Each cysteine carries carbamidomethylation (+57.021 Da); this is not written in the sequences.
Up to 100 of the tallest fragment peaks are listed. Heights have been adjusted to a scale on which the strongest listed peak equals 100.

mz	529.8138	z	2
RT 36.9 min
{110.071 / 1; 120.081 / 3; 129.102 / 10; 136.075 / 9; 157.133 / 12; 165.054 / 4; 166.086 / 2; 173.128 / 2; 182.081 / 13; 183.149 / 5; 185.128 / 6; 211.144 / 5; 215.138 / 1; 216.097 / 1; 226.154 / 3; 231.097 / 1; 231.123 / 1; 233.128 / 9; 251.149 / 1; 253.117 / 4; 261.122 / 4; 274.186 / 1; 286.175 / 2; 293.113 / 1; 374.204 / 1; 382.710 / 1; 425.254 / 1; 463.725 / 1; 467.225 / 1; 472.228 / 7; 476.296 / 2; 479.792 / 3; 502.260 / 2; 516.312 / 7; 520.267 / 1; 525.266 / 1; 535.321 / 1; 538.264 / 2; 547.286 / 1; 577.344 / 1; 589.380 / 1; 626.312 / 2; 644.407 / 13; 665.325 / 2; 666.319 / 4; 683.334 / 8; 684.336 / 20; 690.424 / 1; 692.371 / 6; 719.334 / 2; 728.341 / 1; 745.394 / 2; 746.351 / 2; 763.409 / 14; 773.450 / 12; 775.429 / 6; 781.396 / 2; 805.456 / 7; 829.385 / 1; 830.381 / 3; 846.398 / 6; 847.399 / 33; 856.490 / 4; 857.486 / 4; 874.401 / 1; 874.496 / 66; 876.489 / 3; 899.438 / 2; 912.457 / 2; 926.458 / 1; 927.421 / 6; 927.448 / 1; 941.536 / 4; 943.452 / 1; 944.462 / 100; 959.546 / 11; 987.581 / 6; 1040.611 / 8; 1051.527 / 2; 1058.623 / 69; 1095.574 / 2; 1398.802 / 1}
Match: AITEKLERV (firm, 99%)
Theoretical neutral mass: 1057.6132 Da | Cleavages seen: 7 of 8 | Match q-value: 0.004 | Protein: Utrophin (UTRN, P46939) | Precursor neutral mass: 1057.613 Da
Labelled peaks: 157.133 a2; 185.128 b2; 274.186 y2; 286.175 b3; 516.312 y4; 644.407 y5; 773.450 y6; 856.490 y7-H2O; 874.496 y7; 941.536 b8; 987.581 y8; 1058.623 p

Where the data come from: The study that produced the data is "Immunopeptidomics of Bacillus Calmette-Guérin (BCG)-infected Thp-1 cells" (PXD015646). The sample: organism: Homo sapiens infected with Mycobacterium bovis BCG; strain: THP-1; material: macrophage-like cells (PMA-differentiated); treatment: infection with BCG-GFP; extract: HLA class I-bound peptides (W6/32 immunoprecipitation); fraction: pooled even HPLC fractions. Enzyme: none (no digestion step). What were the spectra measured on? Orbitrap Fusion Lumos.